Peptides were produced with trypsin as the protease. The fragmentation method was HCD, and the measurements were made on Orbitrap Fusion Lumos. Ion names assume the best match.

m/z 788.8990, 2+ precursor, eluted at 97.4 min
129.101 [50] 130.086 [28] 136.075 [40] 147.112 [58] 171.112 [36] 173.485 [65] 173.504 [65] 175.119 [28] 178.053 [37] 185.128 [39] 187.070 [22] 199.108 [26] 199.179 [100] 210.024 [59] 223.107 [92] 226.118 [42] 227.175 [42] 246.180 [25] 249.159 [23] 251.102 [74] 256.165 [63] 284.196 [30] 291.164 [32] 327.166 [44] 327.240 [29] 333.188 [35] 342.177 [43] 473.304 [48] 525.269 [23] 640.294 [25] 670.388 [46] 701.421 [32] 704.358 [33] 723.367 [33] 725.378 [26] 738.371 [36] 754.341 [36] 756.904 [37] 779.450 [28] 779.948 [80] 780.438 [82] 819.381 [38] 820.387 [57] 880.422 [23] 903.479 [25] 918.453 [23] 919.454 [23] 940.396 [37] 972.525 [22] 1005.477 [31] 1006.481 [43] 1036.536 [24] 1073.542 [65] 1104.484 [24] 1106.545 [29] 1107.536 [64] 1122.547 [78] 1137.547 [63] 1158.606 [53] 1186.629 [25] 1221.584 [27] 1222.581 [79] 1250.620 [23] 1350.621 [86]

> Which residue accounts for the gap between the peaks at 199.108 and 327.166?
The gap is 128.058, which matches glutamine (Q), residue mass 128.059.

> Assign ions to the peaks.
- 1073.542: y10-CH4SO
- 1137.547: y10
- 147.112: y1
- 129.101: y1-H2O
- 473.304: y4
- 327.166: b3
- 171.112: a2
- 738.371: y13++
- 701.421: y6
- 130.086: y1-NH3
- 199.108: b2
- 1186.629: y11-CH4SO
- 903.479: y8
- 246.180: y2
- 1104.484: b10
- 1250.620: y11

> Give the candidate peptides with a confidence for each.
TPQISM(+15.99)SDIDLNVK
ID confidence: 99%
Another precursor seems to contribute: ILGADTSVDLEETGR/2 at m/z 788.40, with y1 175.119, b2 227.175, b3 284.196, y3 333.188, y6 704.358, y7 819.381, y8 918.453, y9 1005.477